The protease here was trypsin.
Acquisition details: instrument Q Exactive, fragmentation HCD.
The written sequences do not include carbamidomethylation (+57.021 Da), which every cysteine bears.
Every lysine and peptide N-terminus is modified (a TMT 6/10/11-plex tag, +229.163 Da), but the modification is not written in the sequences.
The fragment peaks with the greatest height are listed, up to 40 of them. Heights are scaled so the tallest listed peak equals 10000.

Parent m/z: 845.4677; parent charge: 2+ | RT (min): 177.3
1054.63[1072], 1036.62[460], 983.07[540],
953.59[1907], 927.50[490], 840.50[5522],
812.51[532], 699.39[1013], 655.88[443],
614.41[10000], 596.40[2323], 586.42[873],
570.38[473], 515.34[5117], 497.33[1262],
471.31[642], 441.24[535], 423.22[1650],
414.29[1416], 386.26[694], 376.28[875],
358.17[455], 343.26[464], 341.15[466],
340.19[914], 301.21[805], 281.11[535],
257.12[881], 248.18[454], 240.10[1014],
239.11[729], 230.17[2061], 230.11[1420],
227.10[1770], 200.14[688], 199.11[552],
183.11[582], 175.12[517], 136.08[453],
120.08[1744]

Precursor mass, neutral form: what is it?
A neutral mass of 1688.921 Da follows from (m/z − 1.00728) × 2.

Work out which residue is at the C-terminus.
It is aspartate (D).

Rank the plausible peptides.
ALTVPELTQQVFD - high, 99%

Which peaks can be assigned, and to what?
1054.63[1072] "b8", 1036.62[460] "b8-H2O", 983.07[540] "none",
953.59[1907] "b7", 927.50[490] "none", 840.50[5522] "b6",
812.51[532] "a6", 699.39[1013] "none", 655.88[443] "none",
614.41[10000] "b4", 596.40[2323] "b4-H2O", 586.42[873] "a4",
570.38[473] "none", 515.34[5117] "b3", 497.33[1262] "b3-H2O",
471.31[642] "none", 441.24[535] "internal PELT", 423.22[1650] "none",
414.29[1416] "b2", 386.26[694] "none", 376.28[875] "none",
358.17[455] "internal TQQ", 343.26[464] "none", 341.15[466] "none",
340.19[914] "internal PEL", 301.21[805] "b1", 281.11[535] "y2",
257.12[881] "internal QQ", 248.18[454] "none", 240.10[1014] "none",
239.11[729] "none", 230.17[2061] "intact tag", 230.11[1420] "internal TQ",
227.10[1770] "internal PE", 200.14[688] "none", 199.11[552] "internal PE-CO",
183.11[582] "none", 175.12[517] "none", 136.08[453] "none",
120.08[1744] "F immonium"

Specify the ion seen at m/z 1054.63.
The peak at m/z 1054.63 is the ion b8, which here means the first 8 residues (ALTVPELT), charge 1+.